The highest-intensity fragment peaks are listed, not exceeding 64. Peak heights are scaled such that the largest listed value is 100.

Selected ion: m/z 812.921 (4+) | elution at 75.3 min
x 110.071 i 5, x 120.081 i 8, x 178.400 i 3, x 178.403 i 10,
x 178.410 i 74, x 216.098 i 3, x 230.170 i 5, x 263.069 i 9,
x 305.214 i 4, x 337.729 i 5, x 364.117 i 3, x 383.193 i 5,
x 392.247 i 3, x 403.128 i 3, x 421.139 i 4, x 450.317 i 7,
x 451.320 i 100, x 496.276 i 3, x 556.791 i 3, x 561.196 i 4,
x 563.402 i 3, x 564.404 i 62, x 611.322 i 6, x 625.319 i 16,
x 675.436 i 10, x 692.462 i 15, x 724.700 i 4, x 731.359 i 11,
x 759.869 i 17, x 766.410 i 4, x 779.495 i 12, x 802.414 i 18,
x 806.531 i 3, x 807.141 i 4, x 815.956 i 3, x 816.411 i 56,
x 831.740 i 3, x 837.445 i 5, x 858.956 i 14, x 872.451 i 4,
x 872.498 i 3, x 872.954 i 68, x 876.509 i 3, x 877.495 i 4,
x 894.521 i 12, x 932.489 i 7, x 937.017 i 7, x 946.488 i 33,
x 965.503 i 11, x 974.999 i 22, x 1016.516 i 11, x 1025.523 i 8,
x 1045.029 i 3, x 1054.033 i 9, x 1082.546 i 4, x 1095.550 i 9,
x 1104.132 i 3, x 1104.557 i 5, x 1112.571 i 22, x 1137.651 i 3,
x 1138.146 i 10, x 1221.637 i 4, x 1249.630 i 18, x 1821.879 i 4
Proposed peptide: (+304.21)-SLTC(+57.02)AQFHPDGLIFGTGTM(+15.99)DSQIK(+304.21)
Confidence in the match: 0.99
Also possible: none
Calculated mass: 3247.6503 Da
Matched intensity: 73%
Bond coverage: 20 of 23
Protein's organism: Homo sapiens
Observed mass: 3247.655 Da
Peptide ends: one end was not made by the enzyme
Order not shown by the fragments: L2-C4, P9-D10
Interpreted peaks: 451.320: y1 | 564.404: y2 | 692.462: y3 | 779.495: y4 | 894.521: y5 | 392.247: b1 | 766.410: b4 | 837.445: b5 | 965.503: b6 | 1112.571: b7 | 1249.630: b8 | 625.319: b8 2+ | 731.359: b10 2+ | 759.869: b11 2+ | 816.411: b12 2+ | 872.954: b13 2+ | 946.488: b14 2+ | 974.999: b15 2+ | 1025.523: b16 2+ | 1054.033: b17 2+ | 1104.557: b18 2+ | 675.436: y3-NH3 | 876.509: y5-H2O | 877.495: y5-NH3 | 1095.550: b7-NH3 | 1016.516: b16-H2O 2+ | 1045.029: b17-H2O 2+ | 1221.637: a8 | 216.098: internal SQ | 263.069: internal M(+15.99)D | 364.117: internal TM(+15.99)D | 383.193: internal PDGL | 421.139: internal GTM(+15.99)D | 496.276: internal PDGLI | 110.071: Imm-H | 120.081: Imm-F | 305.214: intact tag

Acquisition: Taxon: Homo sapiens. Sample conditions: strain: HCT116; material: cell lysate; extract: soluble fraction after 48-58 °C heat gradient; multiplexed treatments: water control, O-acetyl-ADP-ribose, ADP-ribose, nicotinamide, NAD, AMP (1 mM each). The protease used was trypsin. MS2 spectra: HCD, acquired on Orbitrap Fusion Lumos.